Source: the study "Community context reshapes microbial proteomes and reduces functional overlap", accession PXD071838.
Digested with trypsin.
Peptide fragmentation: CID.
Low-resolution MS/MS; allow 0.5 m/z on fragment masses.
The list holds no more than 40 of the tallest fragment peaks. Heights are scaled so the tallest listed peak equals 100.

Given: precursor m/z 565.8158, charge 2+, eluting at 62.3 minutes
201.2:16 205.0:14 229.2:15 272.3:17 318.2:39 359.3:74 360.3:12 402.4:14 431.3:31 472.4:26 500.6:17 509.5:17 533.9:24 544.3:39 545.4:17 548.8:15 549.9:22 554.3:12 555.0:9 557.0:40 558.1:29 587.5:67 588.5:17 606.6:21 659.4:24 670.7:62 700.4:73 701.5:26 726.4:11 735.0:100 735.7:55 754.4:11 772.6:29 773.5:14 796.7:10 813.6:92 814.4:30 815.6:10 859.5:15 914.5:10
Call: M(ox)GLLLDISPR [0.35] / M(ox)GLILDISPR [0.30] / M(ox)GLILDLSPR [0.30]
Mass alone cannot separate the I and L versions.
Observed mass: 1129.617 Da
Ions assigned (first sequence): 205.0: b(2) | 272.3: y(2) | 318.2: b(3) | 359.3: y(3) | 360.3: y(3) iso1 | 431.3: b(4) | 472.4: y(4) | 544.3: b(5) | 545.4: b(5) iso1 | 557.0: p-H2O++ | 587.5: y(5) | 588.5: y(5) iso1 | 659.4: b(6) | 700.4: y(6) | 701.5: y(6) iso1 | 754.4: b(7)-H2O | 772.6: b(7) | 773.5: b(7) iso1 | 813.6: y(7) | 814.4: y(7) iso1 | 859.5: b(8)